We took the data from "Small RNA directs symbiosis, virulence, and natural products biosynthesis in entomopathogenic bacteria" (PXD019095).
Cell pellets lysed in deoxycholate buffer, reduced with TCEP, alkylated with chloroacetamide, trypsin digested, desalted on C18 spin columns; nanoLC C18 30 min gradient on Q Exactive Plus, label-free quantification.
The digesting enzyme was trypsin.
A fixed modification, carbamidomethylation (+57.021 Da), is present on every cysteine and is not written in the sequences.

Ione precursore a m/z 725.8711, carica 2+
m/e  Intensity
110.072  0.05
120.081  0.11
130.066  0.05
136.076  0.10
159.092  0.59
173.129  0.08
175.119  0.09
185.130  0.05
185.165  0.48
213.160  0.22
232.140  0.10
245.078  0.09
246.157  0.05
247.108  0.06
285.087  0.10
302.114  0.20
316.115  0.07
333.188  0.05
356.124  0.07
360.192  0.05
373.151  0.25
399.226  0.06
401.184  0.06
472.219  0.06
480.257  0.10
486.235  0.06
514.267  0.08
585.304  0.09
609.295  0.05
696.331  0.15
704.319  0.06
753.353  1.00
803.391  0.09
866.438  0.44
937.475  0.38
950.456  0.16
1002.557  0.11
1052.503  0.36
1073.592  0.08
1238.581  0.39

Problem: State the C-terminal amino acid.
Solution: R = arginine.

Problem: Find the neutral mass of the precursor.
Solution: With 1.00728 as the proton mass, (m/z − 1.00728) × 2 = 1449.728 Da.

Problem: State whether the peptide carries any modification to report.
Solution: No.

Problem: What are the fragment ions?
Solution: 175.119 [y1 +R], 333.188 [y3 +AS], 480.257 [y4 +F], 609.295 [y5 +E], 696.331 [y6 +S], 753.353 [y7 +G], 866.438 [y8 +I], 937.475 [y9 +A], 1052.503 [y10 +D], 1238.581 [y11 +W], 213.160 [b2 +LV], 514.267 [b4 +WD], 585.304 [b5 +A], 185.165 [a2], 185.130 [int(AI)], 302.114 [int(WD)], 373.151 [int(WDA)], 401.184 [int(VWD)], 472.219 [int(VWDA)], 486.235 [int(WDAI)], 120.081 [imm(F)], 159.092 [imm(W)]

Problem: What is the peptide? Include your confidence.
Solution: LVWDAIGSEFASR, probability 99%

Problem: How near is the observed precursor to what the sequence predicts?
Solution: Calc. m/z 725.8699, error +1.7 ppm.

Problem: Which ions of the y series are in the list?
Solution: y1, y3, y4, y5, y6, y7, y8, y9, y10 and y11.

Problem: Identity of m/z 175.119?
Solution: m/z 175.119 = y1; the last residue (R), charge 1+.